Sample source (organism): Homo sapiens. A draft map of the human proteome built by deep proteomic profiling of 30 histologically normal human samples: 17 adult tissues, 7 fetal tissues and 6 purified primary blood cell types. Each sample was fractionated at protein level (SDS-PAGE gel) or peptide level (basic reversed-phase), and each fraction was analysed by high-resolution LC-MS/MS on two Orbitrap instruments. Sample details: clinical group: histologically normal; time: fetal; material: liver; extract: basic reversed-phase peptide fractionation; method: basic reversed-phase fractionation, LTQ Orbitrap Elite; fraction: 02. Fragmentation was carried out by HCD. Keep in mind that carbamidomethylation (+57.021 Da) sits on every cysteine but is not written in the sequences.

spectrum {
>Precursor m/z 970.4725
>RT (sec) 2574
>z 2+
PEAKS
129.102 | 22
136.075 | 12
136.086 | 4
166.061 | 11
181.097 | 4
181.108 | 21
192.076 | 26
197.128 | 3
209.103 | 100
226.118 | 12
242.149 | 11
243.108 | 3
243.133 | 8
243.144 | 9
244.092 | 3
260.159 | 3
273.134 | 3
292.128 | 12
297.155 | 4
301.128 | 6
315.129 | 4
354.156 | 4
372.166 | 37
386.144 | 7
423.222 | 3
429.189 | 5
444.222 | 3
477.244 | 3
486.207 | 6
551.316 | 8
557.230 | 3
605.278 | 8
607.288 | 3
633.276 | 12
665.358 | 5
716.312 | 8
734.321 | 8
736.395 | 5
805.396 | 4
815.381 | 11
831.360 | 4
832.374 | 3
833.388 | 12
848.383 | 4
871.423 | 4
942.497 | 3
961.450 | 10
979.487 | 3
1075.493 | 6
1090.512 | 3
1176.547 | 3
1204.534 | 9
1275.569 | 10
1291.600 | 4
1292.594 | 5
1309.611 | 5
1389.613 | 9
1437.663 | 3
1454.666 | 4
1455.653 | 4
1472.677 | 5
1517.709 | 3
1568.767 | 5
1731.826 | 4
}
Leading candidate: AHYGGFTVQNEANKYQI
Probability correct: 99%
Also possible: none close
Explained intensity: 73%
Bond coverage: 14 of 16
Protein: Fibrinogen beta chain (FGB, P02675)
Neutral mass: 1938.930 Da
Order not shown by the fragments: A1-H2, Q16-I17
Fragment annotation: imm Y (136.08), a2 (181.11), b2 (209.10), y2-H2O (242.15), QN internal (243.11), y2-NH3 (243.13), NK internal (243.14), NE internal (244.09), y2 (260.16), HY-CO internal (273.13), YQ internal (292.13), HY internal (301.13), NEA internal (315.13), b3-H2O (354.16), b3 (372.17), y3 (423.22), b4 (429.19), ANKY internal (477.24), b5 (486.21), y4 (551.32), a6 (605.28), b6 (633.28), y5 (665.36), b7-H2O (716.31), b7 (734.32), y6 (736.40), a8 (805.40), b8-H2O (815.38), b15-NH3++ (832.37), b8 (833.39), b9 (961.45), y8 (979.49), b10 (1075.49), y9-NH3 (1090.51), a11 (1176.55), b11 (1204.53), b12 (1275.57), b13 (1389.61), b14 (1517.71), y14 (1568.77), y15 (1731.83)